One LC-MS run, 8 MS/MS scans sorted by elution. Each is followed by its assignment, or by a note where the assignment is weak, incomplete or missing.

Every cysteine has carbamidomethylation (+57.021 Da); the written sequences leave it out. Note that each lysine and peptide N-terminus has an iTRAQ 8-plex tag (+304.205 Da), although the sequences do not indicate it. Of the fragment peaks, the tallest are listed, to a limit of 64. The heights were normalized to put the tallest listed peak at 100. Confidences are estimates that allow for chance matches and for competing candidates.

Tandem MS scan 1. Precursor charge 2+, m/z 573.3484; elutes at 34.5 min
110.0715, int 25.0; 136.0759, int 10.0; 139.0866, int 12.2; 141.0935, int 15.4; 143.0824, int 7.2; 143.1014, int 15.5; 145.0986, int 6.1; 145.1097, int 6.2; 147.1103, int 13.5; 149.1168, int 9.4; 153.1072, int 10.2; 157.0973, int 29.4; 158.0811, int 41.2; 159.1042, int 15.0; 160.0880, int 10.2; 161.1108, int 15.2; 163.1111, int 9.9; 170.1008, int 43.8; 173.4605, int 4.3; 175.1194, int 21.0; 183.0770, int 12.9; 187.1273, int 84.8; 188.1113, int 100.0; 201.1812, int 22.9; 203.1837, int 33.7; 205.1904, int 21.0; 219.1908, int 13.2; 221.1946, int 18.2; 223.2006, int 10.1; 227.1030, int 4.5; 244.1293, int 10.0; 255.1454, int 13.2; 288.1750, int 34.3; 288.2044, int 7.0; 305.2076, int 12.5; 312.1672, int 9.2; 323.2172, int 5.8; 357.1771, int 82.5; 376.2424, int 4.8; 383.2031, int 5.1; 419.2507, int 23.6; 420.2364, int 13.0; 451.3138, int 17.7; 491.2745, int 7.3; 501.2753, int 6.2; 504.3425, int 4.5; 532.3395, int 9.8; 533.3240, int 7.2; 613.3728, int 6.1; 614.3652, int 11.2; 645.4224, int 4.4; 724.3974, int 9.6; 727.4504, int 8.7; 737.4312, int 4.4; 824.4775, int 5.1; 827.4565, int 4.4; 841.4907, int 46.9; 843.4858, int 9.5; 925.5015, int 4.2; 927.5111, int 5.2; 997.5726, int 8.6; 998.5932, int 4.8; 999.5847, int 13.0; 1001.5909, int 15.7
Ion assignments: y1 (175.1194), y2-NH3 (255.1454), y3-NH3 (312.1672), y4-NH3 (383.2031), b1 (419.2507), y5 (501.2753), a2 (504.3425), b2 (532.3395), y6 (614.3652), b3 (645.4224), y7 (727.4504)
Sequences that fit:
1. NILTAGPR, 40%

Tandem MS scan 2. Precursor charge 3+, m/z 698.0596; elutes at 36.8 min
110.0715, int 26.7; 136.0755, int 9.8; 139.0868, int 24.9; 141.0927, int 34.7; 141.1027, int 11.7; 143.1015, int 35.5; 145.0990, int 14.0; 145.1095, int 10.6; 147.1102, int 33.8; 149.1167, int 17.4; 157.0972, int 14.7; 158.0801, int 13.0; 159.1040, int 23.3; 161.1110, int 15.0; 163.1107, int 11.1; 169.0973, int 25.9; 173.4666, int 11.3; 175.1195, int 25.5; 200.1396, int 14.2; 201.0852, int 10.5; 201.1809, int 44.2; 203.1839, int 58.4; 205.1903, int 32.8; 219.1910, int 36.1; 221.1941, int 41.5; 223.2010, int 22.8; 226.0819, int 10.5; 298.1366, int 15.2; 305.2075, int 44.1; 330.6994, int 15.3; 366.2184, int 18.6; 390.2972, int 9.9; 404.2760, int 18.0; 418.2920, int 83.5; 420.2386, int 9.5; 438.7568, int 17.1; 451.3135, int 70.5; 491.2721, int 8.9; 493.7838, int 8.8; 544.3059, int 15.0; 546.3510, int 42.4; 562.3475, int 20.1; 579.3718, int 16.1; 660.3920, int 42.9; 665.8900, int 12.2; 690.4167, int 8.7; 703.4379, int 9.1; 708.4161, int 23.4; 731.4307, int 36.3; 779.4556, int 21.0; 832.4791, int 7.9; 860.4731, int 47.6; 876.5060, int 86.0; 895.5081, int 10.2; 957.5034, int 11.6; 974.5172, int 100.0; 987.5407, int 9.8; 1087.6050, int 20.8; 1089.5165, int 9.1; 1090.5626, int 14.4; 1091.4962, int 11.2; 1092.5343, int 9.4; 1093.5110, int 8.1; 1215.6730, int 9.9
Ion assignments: internal-PA-CO (141.1027), internal-PA (169.0973), internal-AE (201.0852), internal-PAE (298.1366), a1 (390.2972), b1 (418.2920), y5++ (438.7568), y1 (451.3135), y6-H2O++ (493.7838), b2 (546.3510), y2-NH3 (562.3475), y2 (579.3718), b3 (660.3920), y3-H2O (690.4167), a4 (703.4379), y3 (708.4161), b4 (731.4307), y4 (779.4556), a5 (832.4791), b5 (860.4731), y5 (876.5060), b6-NH3 (957.5034), b6 (974.5172), y6-NH3 (987.5407), b7 (1087.6050), b8 (1215.6730)
Sequences that fit:
1. IQNAENIQPAEQK picked at isotope +1, 99%

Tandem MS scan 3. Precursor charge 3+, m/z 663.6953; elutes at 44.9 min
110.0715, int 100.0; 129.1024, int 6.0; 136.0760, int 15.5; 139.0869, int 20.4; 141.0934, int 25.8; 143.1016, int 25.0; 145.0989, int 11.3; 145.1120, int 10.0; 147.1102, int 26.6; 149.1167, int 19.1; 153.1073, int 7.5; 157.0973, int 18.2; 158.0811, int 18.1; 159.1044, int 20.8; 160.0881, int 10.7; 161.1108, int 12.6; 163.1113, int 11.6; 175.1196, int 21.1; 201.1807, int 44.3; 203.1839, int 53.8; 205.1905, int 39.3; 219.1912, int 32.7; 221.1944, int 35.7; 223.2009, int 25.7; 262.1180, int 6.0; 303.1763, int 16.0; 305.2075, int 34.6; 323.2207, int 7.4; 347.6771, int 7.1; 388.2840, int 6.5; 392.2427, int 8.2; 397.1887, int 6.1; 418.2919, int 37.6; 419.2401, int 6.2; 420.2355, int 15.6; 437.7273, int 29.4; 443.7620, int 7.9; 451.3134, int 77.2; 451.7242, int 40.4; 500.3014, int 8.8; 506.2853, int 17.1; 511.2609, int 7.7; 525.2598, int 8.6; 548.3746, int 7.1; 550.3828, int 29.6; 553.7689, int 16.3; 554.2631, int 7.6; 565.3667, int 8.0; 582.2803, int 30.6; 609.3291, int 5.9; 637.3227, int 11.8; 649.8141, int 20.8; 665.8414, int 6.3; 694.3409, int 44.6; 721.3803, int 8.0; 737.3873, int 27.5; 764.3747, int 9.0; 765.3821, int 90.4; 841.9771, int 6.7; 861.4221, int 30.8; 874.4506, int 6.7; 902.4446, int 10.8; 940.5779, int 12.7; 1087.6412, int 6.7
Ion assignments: imm(H) (110.0715), imm(Y) (136.0760), internal-FGG (262.1180), b1 (392.2427), y1 (451.3134), b6++ (451.7242), b2 (506.2853), b7++ (525.2598), y2 (550.3828), b8++ (553.7689), b9++ (582.2803), a3 (609.3291), b3 (637.3227), b4 (694.3409), a5 (737.3873), b5 (765.3821), a6 (874.4506), b6 (902.4446), y6 (940.5779), y7 (1087.6412)
Sequences that fit:
1. SNMGAHFGGYLVK, 99%

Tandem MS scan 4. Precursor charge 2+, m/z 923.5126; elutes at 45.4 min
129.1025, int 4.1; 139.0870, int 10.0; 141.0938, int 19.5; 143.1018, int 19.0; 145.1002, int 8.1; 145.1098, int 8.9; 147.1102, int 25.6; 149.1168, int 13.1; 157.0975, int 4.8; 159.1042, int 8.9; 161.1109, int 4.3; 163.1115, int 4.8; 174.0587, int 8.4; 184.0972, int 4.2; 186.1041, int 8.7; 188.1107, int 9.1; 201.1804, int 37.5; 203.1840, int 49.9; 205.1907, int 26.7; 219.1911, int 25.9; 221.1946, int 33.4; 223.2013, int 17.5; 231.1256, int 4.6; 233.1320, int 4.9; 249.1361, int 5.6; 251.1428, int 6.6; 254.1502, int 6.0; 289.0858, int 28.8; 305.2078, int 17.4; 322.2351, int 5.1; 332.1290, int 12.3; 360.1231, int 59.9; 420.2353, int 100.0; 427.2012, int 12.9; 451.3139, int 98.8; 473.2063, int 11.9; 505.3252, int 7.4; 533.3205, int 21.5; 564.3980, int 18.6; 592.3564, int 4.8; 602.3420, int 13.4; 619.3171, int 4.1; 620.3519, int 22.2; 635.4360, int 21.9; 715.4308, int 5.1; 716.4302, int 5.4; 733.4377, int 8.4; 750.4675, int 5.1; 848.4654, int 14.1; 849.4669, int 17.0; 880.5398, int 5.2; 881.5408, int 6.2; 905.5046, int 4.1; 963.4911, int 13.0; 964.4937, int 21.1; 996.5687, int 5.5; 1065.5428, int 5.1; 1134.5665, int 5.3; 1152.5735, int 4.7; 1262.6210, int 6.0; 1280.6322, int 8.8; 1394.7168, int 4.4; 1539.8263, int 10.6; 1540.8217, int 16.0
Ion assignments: b1 (420.2353), y1 (451.3139), a2 (505.3252), b2 (533.3205), y2 (564.3980), a3 (592.3564), b3-H2O (602.3420), b3 (620.3519), b4-H2O (715.4308), b4-H2O isotope (716.4302), b4 (733.4377), b5 (848.4654), b5 isotope (849.4669), y5 (880.5398), y5 isotope (881.5408), b6 (963.4911), b6 isotope (964.4937), b9-NH3 (1262.6210)
Sequences that fit:
1. DLSIDDTSQIK picked at isotope +3, 98%

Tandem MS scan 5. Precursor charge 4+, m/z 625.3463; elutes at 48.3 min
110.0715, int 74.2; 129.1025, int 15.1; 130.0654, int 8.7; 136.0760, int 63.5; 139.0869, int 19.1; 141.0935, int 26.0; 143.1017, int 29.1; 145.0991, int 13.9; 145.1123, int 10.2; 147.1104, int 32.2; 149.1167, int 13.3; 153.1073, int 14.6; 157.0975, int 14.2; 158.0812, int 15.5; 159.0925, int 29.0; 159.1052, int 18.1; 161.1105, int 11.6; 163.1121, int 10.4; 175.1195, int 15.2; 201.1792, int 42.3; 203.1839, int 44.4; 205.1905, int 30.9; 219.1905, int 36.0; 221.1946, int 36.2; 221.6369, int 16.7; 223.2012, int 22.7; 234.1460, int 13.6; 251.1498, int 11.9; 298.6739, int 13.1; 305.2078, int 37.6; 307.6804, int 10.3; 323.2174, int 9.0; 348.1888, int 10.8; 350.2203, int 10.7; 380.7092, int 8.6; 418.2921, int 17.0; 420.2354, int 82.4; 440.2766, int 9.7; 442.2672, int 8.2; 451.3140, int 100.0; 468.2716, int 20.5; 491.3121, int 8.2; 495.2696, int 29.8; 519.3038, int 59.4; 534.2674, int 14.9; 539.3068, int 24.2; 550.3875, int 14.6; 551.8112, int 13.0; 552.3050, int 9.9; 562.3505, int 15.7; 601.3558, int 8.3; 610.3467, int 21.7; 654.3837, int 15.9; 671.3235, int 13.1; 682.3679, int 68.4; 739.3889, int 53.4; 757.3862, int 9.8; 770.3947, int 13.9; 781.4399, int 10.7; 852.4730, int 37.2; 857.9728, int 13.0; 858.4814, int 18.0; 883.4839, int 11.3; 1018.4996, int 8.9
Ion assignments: imm(Y) (136.0760), b1 (420.2354), y1 (451.3140), a2 (491.3121), b2 (519.3038), y2 (550.3875), a3 (654.3837), b3 (682.3679), b4 (781.4399), y9++ (857.9728), y9++ isotope (858.4814), internal-PDDKEE (1018.4996)
Sequences that fit:
1. DVYVPDDKEEFVK picked at isotope +3, 99%

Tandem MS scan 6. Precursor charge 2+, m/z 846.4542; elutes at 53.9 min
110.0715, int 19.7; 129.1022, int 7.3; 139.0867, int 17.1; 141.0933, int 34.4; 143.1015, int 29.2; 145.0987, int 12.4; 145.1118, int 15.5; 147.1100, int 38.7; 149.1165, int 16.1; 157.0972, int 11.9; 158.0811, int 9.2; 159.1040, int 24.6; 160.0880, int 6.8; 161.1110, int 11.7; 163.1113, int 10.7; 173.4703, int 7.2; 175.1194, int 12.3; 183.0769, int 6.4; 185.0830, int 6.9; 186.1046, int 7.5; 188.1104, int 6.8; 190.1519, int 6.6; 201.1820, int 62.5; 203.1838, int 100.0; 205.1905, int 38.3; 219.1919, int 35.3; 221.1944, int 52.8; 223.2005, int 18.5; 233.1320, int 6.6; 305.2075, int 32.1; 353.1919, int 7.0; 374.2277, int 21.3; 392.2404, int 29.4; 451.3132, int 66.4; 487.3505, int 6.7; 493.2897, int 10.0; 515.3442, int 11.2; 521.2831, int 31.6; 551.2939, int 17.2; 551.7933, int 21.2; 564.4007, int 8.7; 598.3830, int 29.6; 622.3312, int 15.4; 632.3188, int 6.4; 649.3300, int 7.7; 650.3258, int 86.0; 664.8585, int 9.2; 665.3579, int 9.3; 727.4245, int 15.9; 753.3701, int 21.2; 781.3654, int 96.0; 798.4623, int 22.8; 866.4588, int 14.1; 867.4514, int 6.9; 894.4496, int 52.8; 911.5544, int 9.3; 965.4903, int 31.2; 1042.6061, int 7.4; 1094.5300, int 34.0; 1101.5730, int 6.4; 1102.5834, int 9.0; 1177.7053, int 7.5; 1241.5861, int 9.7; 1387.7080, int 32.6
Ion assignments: b1 (392.2404), y1 (451.3132), a2 (493.2897), b2 (521.2831), y2 (598.3830), a3 (622.3312), b3-H2O (632.3188), b3 (650.3258), y3 (727.4245), a4 (753.3701), b4 (781.3654), y4 (798.4623), a5 (866.4588), b5 (894.4496), y5 (911.5544), b6 (965.4903), b7 (1094.5300), b8 (1241.5861)
Sequences that fit:
1. SEEMIAEFK, 99%

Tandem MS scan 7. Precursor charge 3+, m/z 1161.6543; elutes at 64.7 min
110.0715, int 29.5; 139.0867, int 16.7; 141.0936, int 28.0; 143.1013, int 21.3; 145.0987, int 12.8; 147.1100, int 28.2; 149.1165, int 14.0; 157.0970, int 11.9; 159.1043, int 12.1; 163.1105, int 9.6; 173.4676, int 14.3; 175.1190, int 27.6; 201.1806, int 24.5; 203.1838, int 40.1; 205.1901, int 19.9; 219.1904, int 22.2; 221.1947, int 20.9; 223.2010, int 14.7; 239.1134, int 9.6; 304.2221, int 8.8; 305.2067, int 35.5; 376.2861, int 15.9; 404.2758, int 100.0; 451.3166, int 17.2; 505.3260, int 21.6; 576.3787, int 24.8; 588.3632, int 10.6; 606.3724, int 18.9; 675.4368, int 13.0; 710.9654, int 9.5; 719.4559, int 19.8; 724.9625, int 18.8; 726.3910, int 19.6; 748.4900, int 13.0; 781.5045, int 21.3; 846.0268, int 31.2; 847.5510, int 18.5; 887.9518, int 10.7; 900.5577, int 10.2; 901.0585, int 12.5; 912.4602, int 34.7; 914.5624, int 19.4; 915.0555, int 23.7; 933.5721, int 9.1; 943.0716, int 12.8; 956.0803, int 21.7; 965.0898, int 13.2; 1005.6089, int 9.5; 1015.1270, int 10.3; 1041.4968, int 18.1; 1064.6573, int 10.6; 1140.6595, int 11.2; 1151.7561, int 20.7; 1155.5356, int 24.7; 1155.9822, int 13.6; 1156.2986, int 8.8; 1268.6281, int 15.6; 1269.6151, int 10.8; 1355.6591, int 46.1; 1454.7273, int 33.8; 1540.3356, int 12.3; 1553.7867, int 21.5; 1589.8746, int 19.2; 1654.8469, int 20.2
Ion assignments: imm(H) (110.0715), y1 (175.1190), internal-HT (239.1134), a1 (376.2861), b1 (404.2758), b2 (505.3260), b5++ (576.3787), b3-H2O (588.3632), b3 (606.3724), b7++ (675.4368), b4 (719.4559), b8++ (724.9625), y5 (726.3910), b9++ (781.5045), b10++ (846.0268), y15-NH3++ (887.9518), y7 (912.4602), b11++ (914.5624), b12-H2O++ (956.0803), b12++ (965.0898), b13-H2O++ (1005.6089), y8 (1041.4968), b5 (1151.7561), y9 (1155.5356), y10 (1268.6281), y11 (1355.6591), y12 (1454.7273), y13 (1553.7867), y14 (1654.8469)
Sequences that fit:
1. VTTLKPTVLEHTVVSLNEGEQYLFR picked at isotope +1, 99%

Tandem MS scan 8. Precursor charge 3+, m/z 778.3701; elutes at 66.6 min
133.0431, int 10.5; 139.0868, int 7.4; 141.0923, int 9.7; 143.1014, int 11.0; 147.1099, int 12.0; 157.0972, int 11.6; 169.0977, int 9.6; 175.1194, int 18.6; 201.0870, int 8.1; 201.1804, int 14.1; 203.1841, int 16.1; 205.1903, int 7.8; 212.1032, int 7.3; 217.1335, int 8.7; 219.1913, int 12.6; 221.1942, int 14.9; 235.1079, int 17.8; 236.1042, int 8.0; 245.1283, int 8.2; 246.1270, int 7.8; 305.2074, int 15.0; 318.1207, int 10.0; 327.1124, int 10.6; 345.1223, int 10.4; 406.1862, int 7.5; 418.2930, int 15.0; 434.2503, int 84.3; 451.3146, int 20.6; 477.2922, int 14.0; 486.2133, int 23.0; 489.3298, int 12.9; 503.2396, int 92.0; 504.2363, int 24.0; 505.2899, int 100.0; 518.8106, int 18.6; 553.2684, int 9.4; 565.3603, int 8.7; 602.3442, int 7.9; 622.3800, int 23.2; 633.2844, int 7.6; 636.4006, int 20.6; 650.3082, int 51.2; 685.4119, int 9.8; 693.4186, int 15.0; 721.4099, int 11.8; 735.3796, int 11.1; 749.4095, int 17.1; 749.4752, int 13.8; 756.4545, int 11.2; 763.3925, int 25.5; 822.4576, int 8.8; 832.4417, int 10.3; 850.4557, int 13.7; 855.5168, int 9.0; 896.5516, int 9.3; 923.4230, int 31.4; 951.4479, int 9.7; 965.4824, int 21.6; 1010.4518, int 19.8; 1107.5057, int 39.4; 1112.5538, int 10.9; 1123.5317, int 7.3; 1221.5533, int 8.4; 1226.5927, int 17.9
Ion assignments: imm(C(cam)) (133.0431), internal-AP (169.0977), y1 (175.1194), internal-NP (212.1032), internal-PF-CO (217.1335), internal-PF (245.1283), y2-NH3 (318.1207), internal-PSC-H2O (327.1124), internal-PSC (345.1223), y3 (406.1862), b1 (434.2503), a2 (477.2922), y4-NH3 (486.2133), y4 (503.2396), b2 (505.2899), b3 (602.3442), y5-NH3 (633.2844), y5 (650.3082), b4 (749.4095), y6 (763.3925), b5-H2O (832.4417), b5 (850.4557), y7 (923.4230), b6 (965.4824), y8 (1010.4518), y9 (1107.5057), b7 (1112.5538), y10 (1221.5533), b8 (1226.5927)
Sequences that fit:
1. EAPFTN(+0.98)FNPSCLFPACR, 99%

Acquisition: The sample under study is from Sus scrofa domesticus. Recorded for this sample: run type: fraction series; strain: Duroc x Landrace x Large White crossbred; material: longissimus dorsi skeletal muscle; multiplexed diets: control (1.31% lysine), lysine deficiency (0.83% lysine), lysine rescue, pooled reference; fraction: 8. Cleaved with trypsin. Mass spectrometer: Orbitrap Fusion. Fragmentation method: HCD.